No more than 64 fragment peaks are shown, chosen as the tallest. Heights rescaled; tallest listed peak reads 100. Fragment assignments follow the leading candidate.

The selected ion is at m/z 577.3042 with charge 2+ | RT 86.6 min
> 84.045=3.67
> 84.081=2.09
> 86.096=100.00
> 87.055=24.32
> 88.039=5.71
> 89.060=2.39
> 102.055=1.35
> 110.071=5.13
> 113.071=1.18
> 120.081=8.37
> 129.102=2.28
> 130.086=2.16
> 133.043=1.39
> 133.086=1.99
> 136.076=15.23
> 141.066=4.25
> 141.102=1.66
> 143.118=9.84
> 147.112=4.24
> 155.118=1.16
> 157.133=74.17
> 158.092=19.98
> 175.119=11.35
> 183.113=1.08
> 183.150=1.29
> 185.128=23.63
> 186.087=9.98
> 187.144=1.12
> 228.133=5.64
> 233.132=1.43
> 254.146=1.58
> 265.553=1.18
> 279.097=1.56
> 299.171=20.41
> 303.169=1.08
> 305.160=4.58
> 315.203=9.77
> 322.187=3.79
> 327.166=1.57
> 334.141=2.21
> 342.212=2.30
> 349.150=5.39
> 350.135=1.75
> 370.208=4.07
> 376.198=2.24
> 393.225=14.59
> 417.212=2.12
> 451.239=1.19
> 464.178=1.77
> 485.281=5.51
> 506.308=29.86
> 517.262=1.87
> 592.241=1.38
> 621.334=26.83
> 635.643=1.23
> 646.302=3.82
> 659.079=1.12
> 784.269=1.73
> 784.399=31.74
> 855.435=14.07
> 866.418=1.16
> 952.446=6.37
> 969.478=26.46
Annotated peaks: 86.096 [imm. L/I], 87.055 [imm. N], 88.039 [imm. D], 120.081 [imm. F], 136.076 [imm. Y], 157.133 [a2], 158.092 [y1-17], 175.119 [y1], 185.128 [b2], 186.087 [int. NA], 228.133 [int. LN], 279.097 [int. YD], 299.171 [b3], 305.160 [y2-17], 322.187 [y2], 342.212 [a4], 349.150 [int. NAY], 350.135 [int. AYD], 370.208 [b4], 376.198 [y3-17], 393.225 [y3], 464.178 [int. NAYD], 506.308 [y4], 621.334 [y5], 784.399 [y6], 855.435 [y7], 952.446 [y8-17], 969.478 [y8]
Leading candidate: ALNAYDIAFR
Estimated confidence: almost certain, 99%
Not ruled out: none close
Modifications: none
Chemical formula: C53H80N14O15
Share of listed intensity explained: 85%
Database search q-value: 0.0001
From protein: Small ribosomal subunit protein uS9 (rpsI, P66637)

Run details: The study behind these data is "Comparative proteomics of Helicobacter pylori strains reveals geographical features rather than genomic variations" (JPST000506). Sample conditions: organism: Helicobacter pylori. Proteins were digested with trypsin.